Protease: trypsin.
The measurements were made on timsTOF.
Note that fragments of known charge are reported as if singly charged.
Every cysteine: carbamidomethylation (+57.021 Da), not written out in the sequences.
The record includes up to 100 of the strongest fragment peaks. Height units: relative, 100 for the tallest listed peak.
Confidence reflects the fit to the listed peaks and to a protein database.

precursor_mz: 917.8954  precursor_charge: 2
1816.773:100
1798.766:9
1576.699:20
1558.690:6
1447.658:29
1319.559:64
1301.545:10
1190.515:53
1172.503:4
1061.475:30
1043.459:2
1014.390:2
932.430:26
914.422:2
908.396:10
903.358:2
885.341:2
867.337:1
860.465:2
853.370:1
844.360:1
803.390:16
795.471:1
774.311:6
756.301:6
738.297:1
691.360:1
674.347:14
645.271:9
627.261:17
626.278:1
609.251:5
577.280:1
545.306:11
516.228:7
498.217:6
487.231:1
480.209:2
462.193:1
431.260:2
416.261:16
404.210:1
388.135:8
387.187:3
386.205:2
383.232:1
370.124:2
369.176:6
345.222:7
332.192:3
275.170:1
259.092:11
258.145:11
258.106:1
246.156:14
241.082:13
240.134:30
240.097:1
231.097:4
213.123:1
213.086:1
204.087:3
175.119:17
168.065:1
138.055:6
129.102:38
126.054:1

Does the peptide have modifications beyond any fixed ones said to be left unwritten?
Yes, it is modified: deamidation on Q1.

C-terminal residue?
Arginine [R].

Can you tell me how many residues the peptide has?
Residues: 15.

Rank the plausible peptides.
#1 Q(+0.98)EEKEEEEEEEAVAR | confident, 99%

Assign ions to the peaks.
1319.559  y11
1190.515  y10
240.134  int(EK-H2O)
1061.475  y9
1447.658  y12
932.430  y8
1576.699  y13
175.119  y1
627.261  b5-H2O
803.390  y7
416.261  y4
674.347  y6
246.156  y2
241.082  b2-H2O
258.145  int(EK)
545.306  y5
259.092  b2
1301.545  y11-H2O
645.271  b5
388.135  b3
516.228  b4
345.222  y3
774.311  b6
756.301  b6-H2O
1558.690  y13-H2O
498.217  b4-H2O
369.176  int(EEK-H2O)
1172.503  y10-H2O
231.097  a2
387.187  int(EEK)
885.341  b7-H2O
903.358  b7
370.124  b3-H2O
1014.390  b8-H2O
914.422  y8-H2O
1043.459  y9-H2O
844.360  y14-H2O++
853.370  y14++

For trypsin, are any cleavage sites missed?
Count: 1. Location: after K4.